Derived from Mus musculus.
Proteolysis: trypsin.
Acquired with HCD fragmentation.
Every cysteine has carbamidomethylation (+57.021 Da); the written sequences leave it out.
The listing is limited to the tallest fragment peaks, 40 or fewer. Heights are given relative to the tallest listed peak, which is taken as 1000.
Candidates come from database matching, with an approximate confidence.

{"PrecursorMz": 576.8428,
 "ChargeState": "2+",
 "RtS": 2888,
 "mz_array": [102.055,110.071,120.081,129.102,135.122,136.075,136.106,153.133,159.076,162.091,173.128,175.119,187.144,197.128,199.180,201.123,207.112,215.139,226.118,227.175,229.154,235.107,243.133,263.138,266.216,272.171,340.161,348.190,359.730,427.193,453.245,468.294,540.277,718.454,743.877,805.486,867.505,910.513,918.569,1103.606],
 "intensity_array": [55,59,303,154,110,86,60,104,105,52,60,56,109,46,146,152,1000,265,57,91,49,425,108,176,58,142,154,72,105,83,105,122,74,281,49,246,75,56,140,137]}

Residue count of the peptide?
Residue count: 10.

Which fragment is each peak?
153.133: y1, 266.216: y2, 718.454: y6, 359.730: y6++, 805.486: y7, 918.569: y8, 235.107: b2, 348.190: b3, 135.122: y1-H2O, 136.106: y1-NH3, 207.112: a2, 173.128: LS-CO internal, 199.180: IL-CO internal, 201.123: LS internal, 227.175: IL internal, 340.161: PNQ internal, 427.193: SPNQ internal, 453.245: PNQI internal, 120.081: immonium F

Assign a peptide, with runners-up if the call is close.
SFLSPNQILK[+6.0201]
Posterior probability: 99%

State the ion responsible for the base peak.
mz=207.112; ion=a2; description=the first 2 residues (SF), charge 1+, minus CO

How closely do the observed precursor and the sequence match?
Calculated m/z: 576.8396; error: +5.6 ppm.